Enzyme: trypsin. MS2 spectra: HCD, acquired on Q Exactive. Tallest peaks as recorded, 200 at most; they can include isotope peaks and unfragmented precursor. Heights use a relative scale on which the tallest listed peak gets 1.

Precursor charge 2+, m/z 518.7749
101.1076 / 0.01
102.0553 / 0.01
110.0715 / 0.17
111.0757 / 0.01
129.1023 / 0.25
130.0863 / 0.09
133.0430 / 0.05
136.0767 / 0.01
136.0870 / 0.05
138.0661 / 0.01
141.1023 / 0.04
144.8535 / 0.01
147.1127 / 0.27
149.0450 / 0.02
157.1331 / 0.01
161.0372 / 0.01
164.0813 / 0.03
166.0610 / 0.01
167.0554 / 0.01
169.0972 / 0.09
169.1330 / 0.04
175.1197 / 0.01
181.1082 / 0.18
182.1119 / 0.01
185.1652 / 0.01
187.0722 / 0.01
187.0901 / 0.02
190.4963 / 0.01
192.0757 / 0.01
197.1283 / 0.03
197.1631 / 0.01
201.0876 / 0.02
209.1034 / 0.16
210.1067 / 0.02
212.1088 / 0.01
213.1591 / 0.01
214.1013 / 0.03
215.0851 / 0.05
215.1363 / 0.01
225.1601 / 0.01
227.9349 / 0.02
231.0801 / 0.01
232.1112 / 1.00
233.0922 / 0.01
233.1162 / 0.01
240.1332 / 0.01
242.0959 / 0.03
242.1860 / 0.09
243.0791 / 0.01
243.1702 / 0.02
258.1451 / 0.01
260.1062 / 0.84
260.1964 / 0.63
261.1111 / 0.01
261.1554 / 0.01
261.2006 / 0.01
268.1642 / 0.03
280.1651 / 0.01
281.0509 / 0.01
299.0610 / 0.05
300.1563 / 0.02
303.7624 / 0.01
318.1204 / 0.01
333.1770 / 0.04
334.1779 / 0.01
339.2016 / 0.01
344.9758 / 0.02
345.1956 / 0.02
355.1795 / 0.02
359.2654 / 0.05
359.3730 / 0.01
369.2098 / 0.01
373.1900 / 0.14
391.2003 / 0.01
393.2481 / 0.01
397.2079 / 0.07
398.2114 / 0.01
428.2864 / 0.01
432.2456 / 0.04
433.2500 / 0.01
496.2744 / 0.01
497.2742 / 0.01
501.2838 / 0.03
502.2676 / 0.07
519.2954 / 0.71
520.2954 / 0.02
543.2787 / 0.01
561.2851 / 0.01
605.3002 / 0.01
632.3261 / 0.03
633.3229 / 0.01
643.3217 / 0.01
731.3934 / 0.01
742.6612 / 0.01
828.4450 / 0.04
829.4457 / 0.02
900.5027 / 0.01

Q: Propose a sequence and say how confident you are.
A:
#1 HAPVAEVGEK: almost certain, 99%

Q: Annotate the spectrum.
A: 101.1076 -> Imm-K; 102.0553 -> Imm-E; 110.0715 -> Imm-H; 111.0757 -> Imm-H isotope; 129.1023 -> y1-H2O; 130.0863 -> y1-NH3; 147.1127 -> y1; 181.1082 -> a2; 182.1119 -> a2 isotope; 209.1034 -> b2; 210.1067 -> b2 isotope; 258.1451 -> y2-H2O; 268.1642 -> internal APV; 300.1563 -> internal VAE; 333.1770 -> y3; 334.1779 -> y3 isotope; 339.2016 -> internal APVA; 397.2079 -> internal PVAE; 398.2114 -> internal PVAE isotope; 432.2456 -> y4; 433.2500 -> y4 isotope; 496.2744 -> internal PVAEV; 497.2742 -> internal PVAEV isotope; 543.2787 -> y5-H2O; 561.2851 -> y5; 605.3002 -> b6; 632.3261 -> y6; 731.3934 -> y7; 828.4450 -> y8; 829.4457 -> y8 isotope

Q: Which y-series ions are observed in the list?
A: y1, y3, y4, y5, y6, y7 and y8.

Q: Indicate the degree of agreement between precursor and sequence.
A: theoretical_mz=518.7747; error=+0.3 ppm.

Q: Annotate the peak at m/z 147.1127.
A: That peak, m/z 147.1127, is y1: the last residue (K), charge 1+.